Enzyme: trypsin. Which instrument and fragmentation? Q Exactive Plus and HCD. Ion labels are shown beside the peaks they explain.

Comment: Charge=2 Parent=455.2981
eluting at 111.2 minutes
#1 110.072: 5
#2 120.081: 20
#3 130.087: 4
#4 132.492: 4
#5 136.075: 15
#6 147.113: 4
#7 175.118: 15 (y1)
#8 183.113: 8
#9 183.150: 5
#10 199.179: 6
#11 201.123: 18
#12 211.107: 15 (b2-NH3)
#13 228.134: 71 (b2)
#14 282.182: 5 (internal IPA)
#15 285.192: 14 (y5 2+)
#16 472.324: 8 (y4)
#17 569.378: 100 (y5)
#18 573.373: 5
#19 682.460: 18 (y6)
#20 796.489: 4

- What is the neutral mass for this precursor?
  In daltons, 908.582, from (m/z − 1.00728) × 2.

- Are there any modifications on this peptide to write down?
  The answer is no.

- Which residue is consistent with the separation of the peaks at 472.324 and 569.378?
  For a gap of 97.054, the match is proline (P), with residue mass 97.053.

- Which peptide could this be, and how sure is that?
  LNIPAILR [almost certain]

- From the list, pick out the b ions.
  b2.

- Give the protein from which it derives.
  PHD finger protein 14 (PHF14, O94880), residues 694 to 701.

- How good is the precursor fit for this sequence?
  m/z calculated: 455.2976. Resulting error: +1.0 ppm.